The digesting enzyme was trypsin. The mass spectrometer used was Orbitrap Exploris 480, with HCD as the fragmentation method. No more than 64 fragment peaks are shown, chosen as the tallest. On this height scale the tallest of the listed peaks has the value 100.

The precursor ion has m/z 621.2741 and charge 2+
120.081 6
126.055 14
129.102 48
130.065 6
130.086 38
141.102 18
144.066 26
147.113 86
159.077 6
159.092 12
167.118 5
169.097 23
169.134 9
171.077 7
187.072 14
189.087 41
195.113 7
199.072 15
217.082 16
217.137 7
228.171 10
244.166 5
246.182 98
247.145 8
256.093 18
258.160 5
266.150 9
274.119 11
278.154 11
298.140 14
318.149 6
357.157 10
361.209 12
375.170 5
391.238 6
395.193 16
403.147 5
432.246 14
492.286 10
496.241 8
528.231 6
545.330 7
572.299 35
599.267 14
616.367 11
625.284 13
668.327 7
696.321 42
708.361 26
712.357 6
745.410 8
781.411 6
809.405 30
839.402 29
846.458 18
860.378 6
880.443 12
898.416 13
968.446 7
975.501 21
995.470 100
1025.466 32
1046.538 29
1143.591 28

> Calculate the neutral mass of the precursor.
1240.534 Da, the result of (m/z minus 1.00728) times 2.

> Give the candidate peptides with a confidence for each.
DTGEMSETLMK [99%]

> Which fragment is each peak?
y1	147.11
y2	278.15
y3	391.24
y4	492.29
y6	708.36
y7	839.40
y8	968.45
y9	1025.47
b2	217.08
b4	403.15
y1-H2O	129.10
y1-NH3	130.09
b2-H2O	199.07
b3-H2O	256.09
a2	189.09

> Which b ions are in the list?
b2 and b4.

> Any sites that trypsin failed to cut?
Missed sites: 0.